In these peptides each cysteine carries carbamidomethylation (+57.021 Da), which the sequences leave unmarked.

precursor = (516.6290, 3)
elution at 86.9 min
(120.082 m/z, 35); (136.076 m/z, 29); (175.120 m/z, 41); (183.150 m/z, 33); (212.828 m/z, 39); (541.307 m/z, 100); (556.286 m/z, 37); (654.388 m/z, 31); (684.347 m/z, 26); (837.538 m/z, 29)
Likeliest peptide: GVRVEIPLQAYFR (confidence 90%)
Mass error: +2.0 ppm; Intensity explained: 75%; Backbone bonds with an ion: 5 of 12; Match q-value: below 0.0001; Neutral mass: 1546.865 Da
Ions assigned: y1 175.12 | y4 556.29 | y5 684.35 | b5 541.31 | b6 654.39 | imm. F 120.08 | imm. Y 136.08

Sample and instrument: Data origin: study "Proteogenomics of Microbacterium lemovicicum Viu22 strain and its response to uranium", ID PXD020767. In terms of species, the sample is from Microbacterium sp. LEw-1055. Experimental condition: strain: Viu22. Digestion enzyme: trypsin. Instrument | Q Exactive HF.